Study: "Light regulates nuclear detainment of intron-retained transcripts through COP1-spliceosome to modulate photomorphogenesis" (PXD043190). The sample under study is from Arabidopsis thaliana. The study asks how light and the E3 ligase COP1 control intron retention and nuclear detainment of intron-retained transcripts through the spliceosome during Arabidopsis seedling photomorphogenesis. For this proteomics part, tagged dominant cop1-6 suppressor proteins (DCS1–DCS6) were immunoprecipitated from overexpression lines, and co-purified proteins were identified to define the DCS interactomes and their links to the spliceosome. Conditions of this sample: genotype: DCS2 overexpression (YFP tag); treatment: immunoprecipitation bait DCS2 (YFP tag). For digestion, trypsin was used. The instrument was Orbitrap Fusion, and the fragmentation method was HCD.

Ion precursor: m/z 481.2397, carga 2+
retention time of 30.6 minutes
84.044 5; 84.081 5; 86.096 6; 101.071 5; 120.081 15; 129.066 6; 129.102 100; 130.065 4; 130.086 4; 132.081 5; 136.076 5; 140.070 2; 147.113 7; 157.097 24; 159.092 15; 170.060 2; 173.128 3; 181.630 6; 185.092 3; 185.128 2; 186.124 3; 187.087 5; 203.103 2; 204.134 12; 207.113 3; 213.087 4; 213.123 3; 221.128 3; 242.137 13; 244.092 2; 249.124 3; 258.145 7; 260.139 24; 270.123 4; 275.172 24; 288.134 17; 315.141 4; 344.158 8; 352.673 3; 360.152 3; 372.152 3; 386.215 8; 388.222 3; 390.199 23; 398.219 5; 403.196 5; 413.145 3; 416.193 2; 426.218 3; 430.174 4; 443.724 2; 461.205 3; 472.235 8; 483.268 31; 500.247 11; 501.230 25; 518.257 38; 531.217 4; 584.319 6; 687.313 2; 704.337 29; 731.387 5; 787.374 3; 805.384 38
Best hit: GVTWQDAGK [confident]
Formula: C42H64N12O14; Monoisotopic mass: 960.4665 Da; Mass error: -1.7 ppm; Explained intensity: 75%; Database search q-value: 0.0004; Precursor neutral mass: 960.465 Da; Termini: one end was not made by the enzyme
Peak assignments:
84.04: Imm-Q-NH3
84.08: Imm-K-NH3
101.07: Imm-Q
129.07: internal AG
129.10: a2
130.09: y1-NH3
147.11: y1
157.10: b2
159.09: Imm-W
186.12: y2-H2O
204.13: y2
244.09: internal QD
258.15: b3
260.14: internal TW-CO
270.12: internal TW-H2O
275.17: y3
288.13: internal TW
344.16: y6-NH3²⁺
352.67: y6²⁺
372.15: internal QDAG
390.20: y4
403.20: y7²⁺
416.19: internal TWQ
426.22: b4-H2O
430.17: internal WQD
443.72: y8-H2O²⁺
472.24: prec-H2O²⁺
500.25: y5-H2O
501.23: y5-NH3
518.26: y5
531.22: internal TWQD
687.31: b6
704.34: y6
787.37: y7-H2O
805.38: y7